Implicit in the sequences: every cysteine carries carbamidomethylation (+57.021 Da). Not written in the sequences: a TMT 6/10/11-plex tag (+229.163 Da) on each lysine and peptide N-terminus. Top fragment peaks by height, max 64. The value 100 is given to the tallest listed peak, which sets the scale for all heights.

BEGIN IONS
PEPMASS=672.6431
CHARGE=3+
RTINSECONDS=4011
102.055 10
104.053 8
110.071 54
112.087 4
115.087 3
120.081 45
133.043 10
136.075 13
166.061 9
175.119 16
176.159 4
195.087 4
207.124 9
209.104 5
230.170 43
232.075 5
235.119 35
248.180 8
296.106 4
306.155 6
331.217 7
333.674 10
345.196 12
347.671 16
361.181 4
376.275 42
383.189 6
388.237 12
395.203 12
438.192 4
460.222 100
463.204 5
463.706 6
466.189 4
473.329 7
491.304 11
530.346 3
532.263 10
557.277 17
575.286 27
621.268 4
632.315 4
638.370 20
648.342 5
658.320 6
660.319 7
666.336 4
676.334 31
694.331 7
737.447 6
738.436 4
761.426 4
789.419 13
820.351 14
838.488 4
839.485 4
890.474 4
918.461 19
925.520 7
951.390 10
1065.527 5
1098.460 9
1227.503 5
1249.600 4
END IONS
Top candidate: TEDTIEFMCQHGYR (99%)
Chemical formula: C83[13C]4H131N22[15N]O28S2
Theoretical neutral mass: 2014.9080 Da
Precursor error: -0.3 ppm
Share of listed intensity explained: 50%
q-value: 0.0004
Protein's organism: Bos taurus
Order taken from the database: E2-D3, G12-Y13
Marked peaks: E immonium at 102.055, M immonium at 104.053, H immonium at 110.071, R-NH3 immonium at 112.087, F immonium at 120.081, C(cam) immonium at 133.043, Y immonium at 136.075, y1 at 175.119, HG internal at 195.087, cleaved tag at 230.170, b1 at 331.217, y3 at 395.203, y4 at 532.263, b3-H2O at 557.277, b3 at 575.286, a4 at 648.342, b4-H2O at 658.320, y5 at 660.319, b4 at 676.334, a5 at 761.426, b5 at 789.419, y6 at 820.351, b6 at 918.461, y7 at 951.390, b7 at 1065.527, y8 at 1098.460, y9 at 1227.503
Another precursor seems to contribute: DDPHACYSTVFDK, charge 3, m/z 671.66; its peaks: y1 at 376.275, b2 at 460.222, y2 at 491.304, y3 at 638.370, b4 at 694.331, y5 at 838.488, y6 at 925.520

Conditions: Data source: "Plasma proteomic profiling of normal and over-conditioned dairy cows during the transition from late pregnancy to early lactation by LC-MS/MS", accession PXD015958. The sample originates from Bos taurus. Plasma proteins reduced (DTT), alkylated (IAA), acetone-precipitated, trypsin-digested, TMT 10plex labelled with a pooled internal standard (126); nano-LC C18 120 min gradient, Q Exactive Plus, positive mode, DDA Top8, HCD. Sample conditions: strain: Holstein; material: blood plasma. Digestion: trypsin. The mass spectrometer used for acquisition was Q Exactive Plus.